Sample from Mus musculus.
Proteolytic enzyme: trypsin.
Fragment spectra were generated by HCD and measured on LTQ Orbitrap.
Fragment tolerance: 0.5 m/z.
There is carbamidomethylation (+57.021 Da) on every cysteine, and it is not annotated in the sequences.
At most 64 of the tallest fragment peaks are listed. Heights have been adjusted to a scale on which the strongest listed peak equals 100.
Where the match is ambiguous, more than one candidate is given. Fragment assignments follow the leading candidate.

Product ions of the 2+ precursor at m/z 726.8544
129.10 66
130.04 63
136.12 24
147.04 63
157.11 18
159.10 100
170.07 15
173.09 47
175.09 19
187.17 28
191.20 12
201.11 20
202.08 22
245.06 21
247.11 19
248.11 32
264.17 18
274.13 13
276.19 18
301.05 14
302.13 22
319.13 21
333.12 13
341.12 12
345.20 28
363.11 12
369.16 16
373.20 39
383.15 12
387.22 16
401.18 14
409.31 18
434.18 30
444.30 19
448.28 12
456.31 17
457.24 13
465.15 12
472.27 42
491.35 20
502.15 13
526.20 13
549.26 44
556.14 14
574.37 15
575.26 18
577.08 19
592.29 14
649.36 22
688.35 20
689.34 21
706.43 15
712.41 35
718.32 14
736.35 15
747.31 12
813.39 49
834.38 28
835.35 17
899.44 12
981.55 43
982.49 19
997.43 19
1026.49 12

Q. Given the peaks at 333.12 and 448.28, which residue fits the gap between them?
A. The step is 115.16; aspartate (D) has residue mass 115.03 and matches it.

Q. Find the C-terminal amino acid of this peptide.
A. Lysine (K)

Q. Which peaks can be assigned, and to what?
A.
y1 147.04
y3 333.12
y4 448.28
y6 706.43
y7 834.38
y8 981.55
y8^2 491.35
b3 373.20
b4 472.27
y1-H2O 129.10
y6-H2O 688.35
y6-NH3 689.34
a3 345.20
a4 444.30
y7 13C 835.35
y8 13C 982.49

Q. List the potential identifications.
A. [Gln->pyro-Glu]-QNFVFKEEDSVK
Conf.: high, 99%